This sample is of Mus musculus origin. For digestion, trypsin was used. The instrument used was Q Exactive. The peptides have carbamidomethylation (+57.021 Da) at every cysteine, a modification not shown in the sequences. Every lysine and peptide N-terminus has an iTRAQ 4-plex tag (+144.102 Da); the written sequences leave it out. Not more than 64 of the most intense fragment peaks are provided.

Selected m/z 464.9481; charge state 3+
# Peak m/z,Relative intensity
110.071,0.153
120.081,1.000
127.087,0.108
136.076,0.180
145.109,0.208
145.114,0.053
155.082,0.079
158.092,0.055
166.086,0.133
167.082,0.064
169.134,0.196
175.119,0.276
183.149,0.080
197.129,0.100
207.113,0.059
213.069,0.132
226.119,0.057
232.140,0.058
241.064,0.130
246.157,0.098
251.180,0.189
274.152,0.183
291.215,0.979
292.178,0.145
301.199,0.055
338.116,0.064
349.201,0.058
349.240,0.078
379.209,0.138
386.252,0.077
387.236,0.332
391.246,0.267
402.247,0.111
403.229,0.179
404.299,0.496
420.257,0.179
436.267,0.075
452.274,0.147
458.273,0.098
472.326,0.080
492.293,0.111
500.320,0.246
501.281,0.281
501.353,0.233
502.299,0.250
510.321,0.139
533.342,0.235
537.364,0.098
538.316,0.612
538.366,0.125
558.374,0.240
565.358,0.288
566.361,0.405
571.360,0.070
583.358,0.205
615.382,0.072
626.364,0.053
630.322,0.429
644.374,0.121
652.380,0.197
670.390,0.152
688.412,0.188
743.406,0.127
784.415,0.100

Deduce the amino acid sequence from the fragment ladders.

The neutral mass is 1391.822 Da for the 3+ precursor at m/z 464.9481.

Reading from the C-terminal end, the y series starts at water plus a proton (19.018):
y1 291.215: +272.197 = K(+144.10)
y2 404.299: +113.084 = L/I
y3 501.353: +97.054 = P
y4 558.374: +57.021 = G
Last y -> MH+ (whole peptide): 834.46 = an unassigned stretch

b series read N-terminus first; origin at a proton (1.007):
b1 274.152: +273.145 = E with the terminal +144.10
b2 387.236: +113.084 = L/I
b3 500.320: +113.084 = L/I

b 500.320 plus y 558.374 differs from the neutral mass plus two protons by 335.14 = an unassigned stretch

Result: ELL<335.14>GPLK, incomplete where a mass is shown. Mass does not tell L from I, so L stands for either.

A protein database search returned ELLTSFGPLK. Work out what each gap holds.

Gap 335.14 -> TSF (335.148)
The peptide's calculated mass is 1391.827 Da.

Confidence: 0.99
Matched peaks: 120.081 -> immonium F, 291.215 -> y1, 404.299 -> y2, 387.236 -> b2, 500.320 -> b3, 558.374 -> y4, 501.353 -> y3, 145.109 -> whole tag, 583.358 -> b4-H2O, 251.180 -> y3^2, 274.152 -> b1, 670.390 -> b5-H2O, 246.157 -> a1, 472.326 -> a3